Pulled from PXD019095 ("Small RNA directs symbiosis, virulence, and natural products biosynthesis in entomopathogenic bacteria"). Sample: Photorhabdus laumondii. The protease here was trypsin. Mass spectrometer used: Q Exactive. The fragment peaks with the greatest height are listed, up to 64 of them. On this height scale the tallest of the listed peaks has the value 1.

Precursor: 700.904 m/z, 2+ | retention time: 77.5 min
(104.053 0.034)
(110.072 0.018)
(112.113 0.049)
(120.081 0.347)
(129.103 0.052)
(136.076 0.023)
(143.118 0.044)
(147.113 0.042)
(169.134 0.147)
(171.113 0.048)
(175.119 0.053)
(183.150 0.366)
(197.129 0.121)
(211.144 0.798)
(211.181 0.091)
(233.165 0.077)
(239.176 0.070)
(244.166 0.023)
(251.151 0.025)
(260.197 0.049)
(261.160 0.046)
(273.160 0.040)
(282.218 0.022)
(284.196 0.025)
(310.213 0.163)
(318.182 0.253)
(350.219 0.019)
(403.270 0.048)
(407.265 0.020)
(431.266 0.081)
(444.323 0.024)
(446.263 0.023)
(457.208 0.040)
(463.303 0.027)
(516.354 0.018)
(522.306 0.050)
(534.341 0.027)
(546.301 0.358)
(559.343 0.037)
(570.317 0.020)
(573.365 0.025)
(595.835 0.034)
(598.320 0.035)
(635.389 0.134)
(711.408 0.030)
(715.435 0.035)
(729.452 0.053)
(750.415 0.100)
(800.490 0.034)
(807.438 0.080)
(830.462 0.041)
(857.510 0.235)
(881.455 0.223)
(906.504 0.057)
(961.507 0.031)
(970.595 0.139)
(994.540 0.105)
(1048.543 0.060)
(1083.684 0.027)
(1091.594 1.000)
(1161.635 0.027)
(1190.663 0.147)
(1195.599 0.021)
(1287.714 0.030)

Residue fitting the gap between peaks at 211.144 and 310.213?
Spacing 99.069 -> valine (V), residue mass 99.068.

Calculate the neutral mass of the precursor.
1399.793 Da [(m/z − 1.00728) × 2].

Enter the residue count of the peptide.
A total of 12 residues.

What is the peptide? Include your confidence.
LPVPLMDLSLFR
Confidence in the match: firm, 99%
Lower-ranked matches: -

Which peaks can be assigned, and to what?
imm. M 104.053
imm. F 120.081
int. PV-CO 169.134
y1 175.119
a2 183.150
int. PV 197.129
b2 211.144
int. LF-CO 233.165
int. LF 261.160
a3 282.218
b3 310.213
b4 407.265
int. PLMD 457.208
y4 522.306
y9^2 546.301
y10^2 595.835
y5 635.389
y6 750.415
y7 881.455
y8 994.540
y9 1091.594
y10 1190.663
y11 1287.714
Likely also present: GIFILGAGVEAILK, charge 2, m/z 700.93; its peaks: y1 147.113, b2 171.113, y2 260.197, b3 318.182, b4 431.266, y4 444.323, y5 573.365, y7 729.452, y8 800.490, y9 857.510, y10 970.595, y11 1083.684